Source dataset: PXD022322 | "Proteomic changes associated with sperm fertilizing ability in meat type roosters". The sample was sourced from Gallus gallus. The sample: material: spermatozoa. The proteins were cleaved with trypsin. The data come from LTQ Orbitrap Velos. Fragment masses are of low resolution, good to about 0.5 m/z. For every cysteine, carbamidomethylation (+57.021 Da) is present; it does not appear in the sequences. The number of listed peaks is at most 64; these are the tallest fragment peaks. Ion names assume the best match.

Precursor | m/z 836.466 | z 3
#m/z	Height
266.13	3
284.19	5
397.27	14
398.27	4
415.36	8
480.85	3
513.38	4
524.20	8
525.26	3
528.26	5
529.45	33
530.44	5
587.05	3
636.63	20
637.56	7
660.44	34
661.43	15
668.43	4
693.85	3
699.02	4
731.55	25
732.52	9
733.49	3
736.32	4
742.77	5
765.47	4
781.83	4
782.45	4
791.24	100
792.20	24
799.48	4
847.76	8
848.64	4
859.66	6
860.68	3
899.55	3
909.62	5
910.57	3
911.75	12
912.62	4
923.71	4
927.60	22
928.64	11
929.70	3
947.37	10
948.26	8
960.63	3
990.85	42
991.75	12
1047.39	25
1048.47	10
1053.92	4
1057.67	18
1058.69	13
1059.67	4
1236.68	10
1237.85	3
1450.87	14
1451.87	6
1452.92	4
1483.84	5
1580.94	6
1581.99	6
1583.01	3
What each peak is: 284.19 b3-H2O | 397.27 b4-H2O | 398.27 b4-H2O iso1 | 415.36 b4 | 480.85 y9++ | 528.26 b5 | 529.45 y10++ | 636.63 y12++ | 660.44 y6 | 661.43 y6 iso1 | 693.85 y13++ | 731.55 y7 | 732.52 y7 iso1 | 765.47 b15-H2O++ | 791.24 y15++ | 847.76 y16++ | 859.66 y8 | 860.68 y8 iso1 | 909.62 b9-H2O | 911.75 y17++ | 927.60 b9 | 928.64 b9 iso1 | 947.37 y18++ | 960.63 y9 | 990.85 y19++ | 1047.39 y20++ | 1057.67 y10 | 1058.69 y10 iso1 | 1236.68 b12 | 1237.85 b12 iso1 | 1450.87 b14 | 1451.87 b14 iso1 | 1483.84 y14 | 1580.94 y15 | 1581.99 y15 iso1
What it could be:
* (+42.01)-ASTLISAKLPPDVDPTKAPIAFGR [99%]
Mods: acetylation on the N-terminus
Formula: C114H187N29O34
Theoretical neutral mass: 2506.3795 Da
Explained intensity: 77%
Bond coverage: 14 of 23
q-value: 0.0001
Protein: Radial spoke head 14 homolog (RSPH14, A0A8V1ADH4)
Organism: Gallus gallus
Measured neutral mass: 2506.376 Da
Order taken from the database: A1-L4, V13-D14, P19-R24